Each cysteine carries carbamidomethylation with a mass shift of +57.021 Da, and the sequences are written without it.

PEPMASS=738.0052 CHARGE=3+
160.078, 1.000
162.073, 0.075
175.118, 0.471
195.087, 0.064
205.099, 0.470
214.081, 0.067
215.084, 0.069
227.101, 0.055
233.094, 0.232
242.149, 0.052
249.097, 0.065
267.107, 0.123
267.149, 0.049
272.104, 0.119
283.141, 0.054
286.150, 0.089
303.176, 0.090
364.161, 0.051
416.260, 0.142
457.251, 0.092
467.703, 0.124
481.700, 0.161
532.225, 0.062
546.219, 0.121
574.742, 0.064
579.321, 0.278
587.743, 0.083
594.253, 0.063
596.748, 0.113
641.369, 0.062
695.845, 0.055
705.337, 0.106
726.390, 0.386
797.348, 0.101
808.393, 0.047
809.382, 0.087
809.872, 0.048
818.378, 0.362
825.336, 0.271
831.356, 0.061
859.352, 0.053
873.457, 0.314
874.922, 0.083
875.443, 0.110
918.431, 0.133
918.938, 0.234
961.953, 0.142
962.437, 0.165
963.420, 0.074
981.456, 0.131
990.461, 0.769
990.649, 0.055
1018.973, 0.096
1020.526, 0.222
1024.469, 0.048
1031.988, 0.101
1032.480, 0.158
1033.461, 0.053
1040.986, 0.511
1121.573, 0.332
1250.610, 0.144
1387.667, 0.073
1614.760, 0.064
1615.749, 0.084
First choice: MTGSSLPEHETFFFYLQR + a sodium ion in place of a proton (+21.982 Da) (site open)
Conf.: 0.90
Measured neutral mass: 2210.994 Da
Ions assigned:
y1 175.118
a2 205.099
b2-H2O 215.084
b2 233.094
int. LQ 242.149
int. HE-H2O 249.097
int. HE 267.107
b3-H2O 272.104
y2-NH3 286.150
y2 303.176
y3 416.260
b9++ 481.700
b10++ 546.219
y4 579.321
b11-H2O++ 587.743
b11++ 596.748
y5 726.390
a8 797.348
y12-NH3++ 809.872
y12++ 818.378
b8 825.336
y6 873.457
y13++ 874.922
y14++ 918.431
y14++ isotope 918.938
y15++ 961.953
y16-H2O++ 981.456
y16++ 990.461
y7 1020.526
y17-H2O++ 1031.988
y17-NH3++ 1032.480
y17++ 1040.986
y8 1121.573
y9 1250.610
y10 1387.667

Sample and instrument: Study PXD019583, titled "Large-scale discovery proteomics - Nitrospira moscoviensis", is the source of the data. The sample was prepared from Nitrospira moscoviensis. Recorded for this sample: run type: fraction series; strain: M-1; genome: NZ_CP011801.1; material: cells; medium: NOB mineral salts medium with nitrite; setting: membrane bioreactor, steady state; extract: soluble protein fraction, high pH reversed-phase fractionated; fraction: high pH fraction 7. Digestion enzyme: trypsin. Acquired on Q Exactive.